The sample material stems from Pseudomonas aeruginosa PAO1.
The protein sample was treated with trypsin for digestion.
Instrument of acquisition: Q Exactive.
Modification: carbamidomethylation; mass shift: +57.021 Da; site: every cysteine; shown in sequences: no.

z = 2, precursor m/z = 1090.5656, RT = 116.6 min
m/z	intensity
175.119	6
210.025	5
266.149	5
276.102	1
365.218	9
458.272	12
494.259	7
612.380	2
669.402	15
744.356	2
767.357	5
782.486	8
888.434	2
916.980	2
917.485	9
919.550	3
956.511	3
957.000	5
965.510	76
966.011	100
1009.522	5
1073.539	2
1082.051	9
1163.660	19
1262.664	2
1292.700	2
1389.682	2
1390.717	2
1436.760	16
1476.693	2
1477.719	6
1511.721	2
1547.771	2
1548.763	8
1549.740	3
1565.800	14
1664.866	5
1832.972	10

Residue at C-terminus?
Residue: arginine (R).

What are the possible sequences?
YSPPAVEGSEPFHLGPINLR
Probability correct: 99%

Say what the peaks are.
966.01 y18++ 13C; 965.51 y18++; 1163.66 y10; 1436.76 y13; 669.40 y6; 1565.80 y14; 1832.97 y17; 365.22 internal-PPAV; 1082.05 p-NH3++; 782.49 y7; 1548.76 y14-NH3; 494.26 internal-PPAVE; 175.12 y1; 266.15 internal-PPA; 957.00 y18-NH3++; 1664.87 y15; 919.55 y8; 956.51 y18-H2O++; 1547.77 y14-H2O; 1511.72 b14; 1292.70 y11; 916.98 y17++; 612.38 y5; 744.36 b7

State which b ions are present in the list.
b7 and b14.